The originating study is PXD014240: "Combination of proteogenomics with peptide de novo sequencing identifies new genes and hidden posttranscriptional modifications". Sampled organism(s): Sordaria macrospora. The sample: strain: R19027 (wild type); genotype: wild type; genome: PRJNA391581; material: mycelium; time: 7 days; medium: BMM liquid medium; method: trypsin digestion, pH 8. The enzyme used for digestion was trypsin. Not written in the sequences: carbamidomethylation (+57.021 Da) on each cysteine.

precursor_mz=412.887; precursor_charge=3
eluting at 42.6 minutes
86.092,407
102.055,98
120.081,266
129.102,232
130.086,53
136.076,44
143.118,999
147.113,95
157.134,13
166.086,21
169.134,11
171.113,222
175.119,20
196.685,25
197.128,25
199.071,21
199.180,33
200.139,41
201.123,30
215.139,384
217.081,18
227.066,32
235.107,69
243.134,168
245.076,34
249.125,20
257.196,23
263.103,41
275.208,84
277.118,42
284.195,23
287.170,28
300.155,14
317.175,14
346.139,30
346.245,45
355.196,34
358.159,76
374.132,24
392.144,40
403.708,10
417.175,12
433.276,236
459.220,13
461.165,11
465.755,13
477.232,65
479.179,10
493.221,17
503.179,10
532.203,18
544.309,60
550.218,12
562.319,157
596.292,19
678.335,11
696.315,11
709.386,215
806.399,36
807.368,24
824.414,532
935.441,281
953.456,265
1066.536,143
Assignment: GLLEDFESAKK (very strong, 99%)
Mods: none
Molecular formula: C55H89N13O19
Monoisotopic mass: 1235.6398 Da
Protein: cysteine--tRNA ligase (SMACR_03362, A0A8S8ZV43)
Protein's organism: Sordaria macrospora
Precursor neutral mass: 1235.639 Da
Peaks accounted for: 102.055 is immonium E | 120.081 is immonium F | 129.102 is y1-H2O | 130.086 is y1-NH3 | 143.118 is a2 | 147.113 is y1 | 171.113 is b2 | 199.071 is internal ES-H2O | 200.139 is internal AK | 215.139 is internal LE-CO | 217.081 is internal ES | 227.066 is internal ED-H2O | 235.107 is internal DF-CO | 243.134 is internal LE | 245.076 is internal ED | 249.125 is internal FE-CO | 257.196 is y2-H2O | 263.103 is internal DF | 275.208 is y2 | 277.118 is internal FE | 284.195 is b3 | 287.170 is internal SAK | 346.245 is y3 | 355.196 is y6++ | 358.159 is internal LED | 374.132 is internal EDF-H2O | 392.144 is internal EDF | 403.708 is y7-H2O++ | 433.276 is y4 | 477.232 is y8++ | 479.179 is internal DFES | 544.309 is y5-H2O | 562.319 is y5 | 709.386 is y6 | 806.399 is y7-H2O | 824.414 is y7 | 935.441 is y8-H2O | 953.456 is y8 | 1066.536 is y9